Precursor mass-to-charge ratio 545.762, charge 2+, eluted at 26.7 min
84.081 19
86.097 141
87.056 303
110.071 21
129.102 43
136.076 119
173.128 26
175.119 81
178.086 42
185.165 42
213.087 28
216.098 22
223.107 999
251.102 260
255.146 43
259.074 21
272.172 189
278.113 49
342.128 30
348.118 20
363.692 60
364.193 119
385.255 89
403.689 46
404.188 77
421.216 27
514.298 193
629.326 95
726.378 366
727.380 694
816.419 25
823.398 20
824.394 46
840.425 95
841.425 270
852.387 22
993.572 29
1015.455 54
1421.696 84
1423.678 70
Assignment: SYNPDELPR
Match confidence: very high, 99%
Theoretical neutral mass: 1089.5091 Da
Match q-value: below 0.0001
Protein match: EF-hand domain-containing protein (SMACR_04280, A0A8S9A3X5)
Protein's organism: Sordaria macrospora
Peak identities: y1 at 175.119; y2 at 272.172; y3 at 385.255; y4 at 514.298; y5 at 629.326; y6 at 726.378; y6^2+ at 363.692; y7 at 840.425; b2 at 251.102; y2-NH3 at 255.146; y7-NH3 at 823.398; b3-NH3 at 348.118; a2 at 223.107; int(PD) at 213.087; int(YN) at 278.113; int(PDE) at 342.128; Imm-L/I at 86.097; Imm-N at 87.056; Imm-Y at 136.076

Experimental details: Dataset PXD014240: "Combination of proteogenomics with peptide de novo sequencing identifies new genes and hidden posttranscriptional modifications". This sample is of Sordaria macrospora origin. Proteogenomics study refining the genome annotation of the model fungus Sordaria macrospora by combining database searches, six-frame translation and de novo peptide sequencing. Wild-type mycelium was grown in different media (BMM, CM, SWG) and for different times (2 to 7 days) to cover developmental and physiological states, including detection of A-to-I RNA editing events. Experimental condition: strain: R19027 (wild type); genotype: wild type; genome: PRJNA391581; material: mycelium; time: 7 days; medium: BMM liquid medium; method: trypsin digestion, pH 8. The enzyme used for digestion was trypsin.